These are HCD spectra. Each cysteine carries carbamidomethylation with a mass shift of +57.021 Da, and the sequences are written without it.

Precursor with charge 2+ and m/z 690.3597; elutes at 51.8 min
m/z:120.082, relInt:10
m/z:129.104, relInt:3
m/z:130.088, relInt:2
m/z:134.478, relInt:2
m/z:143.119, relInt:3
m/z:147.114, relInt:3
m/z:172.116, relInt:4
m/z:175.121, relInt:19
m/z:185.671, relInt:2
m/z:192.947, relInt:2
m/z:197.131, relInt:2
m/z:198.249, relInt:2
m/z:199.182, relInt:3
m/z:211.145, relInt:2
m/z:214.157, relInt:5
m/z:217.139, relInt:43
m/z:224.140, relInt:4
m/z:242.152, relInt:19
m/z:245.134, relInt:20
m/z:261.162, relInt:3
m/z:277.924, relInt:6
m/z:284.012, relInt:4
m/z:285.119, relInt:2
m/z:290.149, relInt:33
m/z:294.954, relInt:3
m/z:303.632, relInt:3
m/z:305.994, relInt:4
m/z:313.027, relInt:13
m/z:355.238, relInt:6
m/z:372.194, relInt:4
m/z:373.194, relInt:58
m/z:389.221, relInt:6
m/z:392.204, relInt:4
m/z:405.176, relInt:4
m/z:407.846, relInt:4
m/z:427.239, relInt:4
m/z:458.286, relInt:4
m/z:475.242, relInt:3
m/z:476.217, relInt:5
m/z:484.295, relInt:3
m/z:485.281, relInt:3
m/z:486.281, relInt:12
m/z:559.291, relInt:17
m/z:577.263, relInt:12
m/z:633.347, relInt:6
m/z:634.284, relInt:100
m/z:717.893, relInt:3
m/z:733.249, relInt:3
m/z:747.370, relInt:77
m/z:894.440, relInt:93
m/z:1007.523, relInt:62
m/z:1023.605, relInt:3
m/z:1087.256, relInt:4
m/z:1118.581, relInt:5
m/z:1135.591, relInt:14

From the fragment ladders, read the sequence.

The neutral mass of the precursor (m/z 690.3597, 2+) is 1378.705 Da.

y ladder, starting at 19.018 for water plus a proton, read from the C-terminus:
y1 175.121: +156.103 = R
y2 290.149: +115.028 = D
y3 405.176: +115.027 = D
y4 476.217: +71.041 = A
y5 577.263: +101.046 = T
y6 634.284: +57.021 = G
y7 747.370: +113.086 = L/I
y8 894.440: +147.070 = F
y9 1007.523: +113.083 = L/I
y10 1135.591: +128.068 = Q
Subtract the last y ion from the whole peptide (MH+): 244.12 = a gap that may be F + P, or L/I + M (this step gives no order)

Here is the b series, read from the N-terminus and starting from a proton (1.007):
b2 245.134: +244.127 = a gap that may be F + P, or L/I + M (this step gives no order)
b3 373.194: +128.060 = Q
b4 486.281: +113.087 = L/I
b5 633.347: +147.066 = F

These singly charged ions give only part of the sequence: {244.127}QLFLGTADDR. L is written for L/I.

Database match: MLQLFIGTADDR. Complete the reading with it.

244.127: ML, 244.125 by calculation
The peptide's calculated mass is 1378.691 Da.

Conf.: 0.99
Ion assignments: y1 = 175.12, y2 = 290.15, y3 = 405.18, y4 = 476.22, y5 = 577.26, y6 = 634.28, y7 = 747.37, y8 = 894.44, y9 = 1007.52, y10 = 1135.59, b2 = 245.13, b3 = 373.19, b4 = 486.28, b5 = 633.35, y10-H2O^2+ = 559.29, a2 = 217.14, a4 = 458.29, internal LQ-CO = 214.16, internal LQ = 242.15, internal LF = 261.16, internal LQL = 355.24, internal QLF = 389.22, imm F = 120.08